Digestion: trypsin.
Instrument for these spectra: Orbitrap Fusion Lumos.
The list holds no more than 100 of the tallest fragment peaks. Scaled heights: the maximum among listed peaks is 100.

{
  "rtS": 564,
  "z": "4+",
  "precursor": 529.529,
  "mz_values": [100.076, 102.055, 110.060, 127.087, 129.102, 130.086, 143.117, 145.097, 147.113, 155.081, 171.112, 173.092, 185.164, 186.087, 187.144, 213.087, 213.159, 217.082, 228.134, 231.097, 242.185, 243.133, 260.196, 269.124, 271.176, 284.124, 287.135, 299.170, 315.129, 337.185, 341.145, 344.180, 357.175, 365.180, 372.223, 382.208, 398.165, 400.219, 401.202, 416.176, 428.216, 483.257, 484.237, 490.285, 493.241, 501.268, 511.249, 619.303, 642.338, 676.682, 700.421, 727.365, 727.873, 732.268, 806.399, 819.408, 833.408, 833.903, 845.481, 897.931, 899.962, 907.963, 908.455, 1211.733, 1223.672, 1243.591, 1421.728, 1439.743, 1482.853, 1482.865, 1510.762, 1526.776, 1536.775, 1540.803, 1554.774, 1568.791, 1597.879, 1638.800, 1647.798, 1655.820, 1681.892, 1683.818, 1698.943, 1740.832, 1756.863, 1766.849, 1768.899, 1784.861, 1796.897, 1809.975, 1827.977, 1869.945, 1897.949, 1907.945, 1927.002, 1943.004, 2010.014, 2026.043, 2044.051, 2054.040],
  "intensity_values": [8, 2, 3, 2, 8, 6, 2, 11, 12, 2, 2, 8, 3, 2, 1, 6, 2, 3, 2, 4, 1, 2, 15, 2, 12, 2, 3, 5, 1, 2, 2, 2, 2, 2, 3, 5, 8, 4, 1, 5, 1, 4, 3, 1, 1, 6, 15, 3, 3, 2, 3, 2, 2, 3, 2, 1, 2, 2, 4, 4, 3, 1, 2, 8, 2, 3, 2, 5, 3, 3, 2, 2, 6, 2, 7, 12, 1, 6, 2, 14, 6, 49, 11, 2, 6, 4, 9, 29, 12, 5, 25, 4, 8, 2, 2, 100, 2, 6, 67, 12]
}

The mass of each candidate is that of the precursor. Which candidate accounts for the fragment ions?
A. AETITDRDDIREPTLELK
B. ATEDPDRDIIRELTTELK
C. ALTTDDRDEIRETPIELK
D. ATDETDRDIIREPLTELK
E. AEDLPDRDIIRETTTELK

D

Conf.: firm, 99%
Fragment annotation: 147.11 (y1), 260.20 (y2), 490.29 (y4), 700.42 (y6), 1211.73 (y10), 1482.87 (y12), 1597.88 (y13), 1698.94 (y14), 1827.98 (y15), 1943.00 (y16), 2044.05 (y17), 173.09 (b2), 619.30 (b16³⁺), 129.10 (y1-H2O), 130.09 (y1-NH3), 242.19 (y2-H2O), 1809.98 (y15-H2O), 2026.04 (y17-H2O), 155.08 (b2-H2O), 145.10 (a2), 213.09 (internal ET-H2O), 217.08 (internal TD), 231.10 (internal ET), 243.13 (internal EL), 344.18 (internal LTE), 102.06 (imm E)